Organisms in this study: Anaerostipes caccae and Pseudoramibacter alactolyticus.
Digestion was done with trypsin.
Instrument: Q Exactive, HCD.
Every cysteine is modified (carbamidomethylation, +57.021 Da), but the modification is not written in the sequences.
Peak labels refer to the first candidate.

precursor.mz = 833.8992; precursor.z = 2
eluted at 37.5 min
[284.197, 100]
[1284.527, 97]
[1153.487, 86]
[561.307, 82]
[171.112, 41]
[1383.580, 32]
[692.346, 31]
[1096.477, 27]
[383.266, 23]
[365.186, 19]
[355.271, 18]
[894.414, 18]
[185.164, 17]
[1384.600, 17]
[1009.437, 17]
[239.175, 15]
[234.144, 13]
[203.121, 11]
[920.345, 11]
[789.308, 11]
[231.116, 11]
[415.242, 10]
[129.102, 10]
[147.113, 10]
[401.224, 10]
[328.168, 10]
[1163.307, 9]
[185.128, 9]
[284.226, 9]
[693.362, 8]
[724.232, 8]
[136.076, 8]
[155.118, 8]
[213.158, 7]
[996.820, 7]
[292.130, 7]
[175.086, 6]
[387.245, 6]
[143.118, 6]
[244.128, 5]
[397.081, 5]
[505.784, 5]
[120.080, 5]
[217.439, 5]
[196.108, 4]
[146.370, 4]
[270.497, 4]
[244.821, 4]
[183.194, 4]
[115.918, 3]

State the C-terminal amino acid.
K (lysine).

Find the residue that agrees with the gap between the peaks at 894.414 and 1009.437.
The step is 115.023; aspartate (D) has residue mass 115.027 and matches it.

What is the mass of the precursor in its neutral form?
1665.784 Da, which is the difference m/z − 1.00728 multiplied by 2.

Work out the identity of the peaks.
147.113 = y1 +K, 234.144 = y2 +S, 365.186 = y3 +M, 561.307 = y5 +PV, 692.346 = y6 +M, 894.414 = y8 +SD, 1009.437 = y9 +D, 1096.477 = y10 +S, 1153.487 = y11 +G, 1284.527 = y12 +M, 1383.580 = y13 +V, 171.112 = b2 +VA, 284.197 = b3 +I, 383.266 = b4 +V, 129.102 = y1-H2O, 143.118 = a2, 355.271 = a4, 185.128 = AI internal, 185.164 = IV-CO internal, 203.121 = VM-CO internal, 213.158 = IV internal, 231.116 = VM internal, 328.168 = MPV internal, 401.224 = IVMG internal

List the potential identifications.
VAIVMGSDSDMPVMSK (99%)

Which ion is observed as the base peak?
The peak at m/z 284.197 is the ion b3, which here means the first 3 residues (VAI), charge 1+.

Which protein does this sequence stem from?
N5-carboxyaminoimidazole ribonucleotide mutase (purE, B0MGQ1, Anaerostipes caccae), residues 21 to 36.

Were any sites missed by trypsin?
No.

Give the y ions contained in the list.
y1, y2, y3, y5, y6, y8, y9, y10, y11, y12 and y13.